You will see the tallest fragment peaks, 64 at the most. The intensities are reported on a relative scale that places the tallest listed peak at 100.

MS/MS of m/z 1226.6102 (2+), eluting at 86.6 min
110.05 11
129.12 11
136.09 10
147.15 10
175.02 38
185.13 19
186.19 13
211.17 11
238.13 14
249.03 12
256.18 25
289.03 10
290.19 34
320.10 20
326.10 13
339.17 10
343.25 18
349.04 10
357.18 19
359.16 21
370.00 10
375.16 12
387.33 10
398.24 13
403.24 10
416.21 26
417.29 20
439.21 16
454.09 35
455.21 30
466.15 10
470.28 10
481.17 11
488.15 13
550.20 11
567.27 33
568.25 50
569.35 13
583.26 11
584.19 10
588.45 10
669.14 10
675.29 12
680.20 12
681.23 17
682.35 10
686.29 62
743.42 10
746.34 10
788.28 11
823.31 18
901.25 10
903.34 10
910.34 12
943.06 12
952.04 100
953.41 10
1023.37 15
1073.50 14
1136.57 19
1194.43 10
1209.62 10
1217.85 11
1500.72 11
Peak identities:
- y(6), 686.29
- y(1), 175.02
- y(2), 290.19
- b(3), 320.10
- y(10), 1136.57
- y(7), 823.31
- b(6), 681.23
- a(4), 439.21
- y(9), 1023.37
- b(2), 249.03
- y(8), 910.34
- imm(H), 110.05
- imm(Y), 136.09
- b(6) 13C, 682.35
Candidates:
1) TM(+15.99)AFLTSTFHYLLSHPAIDDR, 0.95
Formula: C111H166N28O33S; Calculated mass: 2451.1893 Da; Precursor mass error: +6.8 ppm; Bonds covered: 10 of 20; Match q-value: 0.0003; Measured neutral mass: 2451.206 Da

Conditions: Derived from Salmonella phage SPN3US. Sample conditions: material: cells; medium: M9CA medium with glucose. Digestion of the proteins employed trypsin. Instrument = Orbitrap Fusion Lumos. Fragments were measured at unit resolution, so match them within 0.5 m/z.